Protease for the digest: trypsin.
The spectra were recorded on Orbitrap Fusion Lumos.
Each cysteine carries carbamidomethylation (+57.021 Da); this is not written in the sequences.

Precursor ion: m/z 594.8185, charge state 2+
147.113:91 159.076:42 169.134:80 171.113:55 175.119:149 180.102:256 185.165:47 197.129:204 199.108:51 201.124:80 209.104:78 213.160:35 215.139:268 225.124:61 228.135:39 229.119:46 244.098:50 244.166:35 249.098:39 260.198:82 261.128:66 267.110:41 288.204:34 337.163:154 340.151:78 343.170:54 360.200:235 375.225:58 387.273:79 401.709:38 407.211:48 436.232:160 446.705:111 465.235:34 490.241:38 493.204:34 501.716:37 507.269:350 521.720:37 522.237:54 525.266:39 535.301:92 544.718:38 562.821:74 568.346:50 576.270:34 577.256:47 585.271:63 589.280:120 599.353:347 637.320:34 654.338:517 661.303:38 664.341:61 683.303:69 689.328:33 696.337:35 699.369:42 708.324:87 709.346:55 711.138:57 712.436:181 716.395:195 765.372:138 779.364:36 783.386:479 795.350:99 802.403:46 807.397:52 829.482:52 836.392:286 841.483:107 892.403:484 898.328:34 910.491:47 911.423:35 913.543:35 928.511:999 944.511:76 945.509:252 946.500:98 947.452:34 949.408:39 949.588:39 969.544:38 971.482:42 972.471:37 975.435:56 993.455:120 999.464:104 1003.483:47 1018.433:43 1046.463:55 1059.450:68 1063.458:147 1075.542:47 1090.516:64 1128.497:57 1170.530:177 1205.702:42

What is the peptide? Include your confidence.
1. IM[Oxidation]SELPDVIR [99%]

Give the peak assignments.
y1 at 175.119, y2 at 288.204, y3 at 387.273, y5 at 599.353, y6 at 712.436, y7 at 841.483, y8 at 928.511, y9 at 1075.542, b2 at 261.128, b2-CH4SO at 197.129, precursor-CH4SO++ at 562.821
Likely co-fragmented peptide: EIDLNQVDLK (2+), giving y1 at 147.113, y2 at 260.198, y3 at 375.225, y6 at 716.395, y7 at 829.482, y8 at 944.511